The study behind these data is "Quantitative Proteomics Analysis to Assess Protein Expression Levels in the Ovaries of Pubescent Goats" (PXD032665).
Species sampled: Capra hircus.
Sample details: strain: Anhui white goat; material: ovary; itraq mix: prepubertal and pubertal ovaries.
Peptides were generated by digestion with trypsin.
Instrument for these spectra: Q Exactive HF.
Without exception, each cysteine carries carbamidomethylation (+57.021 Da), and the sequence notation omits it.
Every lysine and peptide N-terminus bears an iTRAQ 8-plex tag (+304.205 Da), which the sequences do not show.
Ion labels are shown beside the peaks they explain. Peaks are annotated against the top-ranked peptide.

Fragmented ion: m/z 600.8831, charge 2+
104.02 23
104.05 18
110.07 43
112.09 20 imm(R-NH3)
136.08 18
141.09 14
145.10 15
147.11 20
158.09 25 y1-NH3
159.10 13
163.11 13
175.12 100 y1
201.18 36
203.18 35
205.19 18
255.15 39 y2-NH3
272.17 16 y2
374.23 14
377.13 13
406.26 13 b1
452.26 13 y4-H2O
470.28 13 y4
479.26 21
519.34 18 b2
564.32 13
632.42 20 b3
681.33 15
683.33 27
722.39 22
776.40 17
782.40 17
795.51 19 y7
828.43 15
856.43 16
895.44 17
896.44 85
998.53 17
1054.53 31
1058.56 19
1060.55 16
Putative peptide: TLLVPTPR
Confidence in the match: 0.98
Close rivals: nothing close
Elemental formula: C48[13C]7H97N14[15N]O14; Backbone bonds with an ion: 6 of 7; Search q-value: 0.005; Precursor neutral mass: 1199.752 Da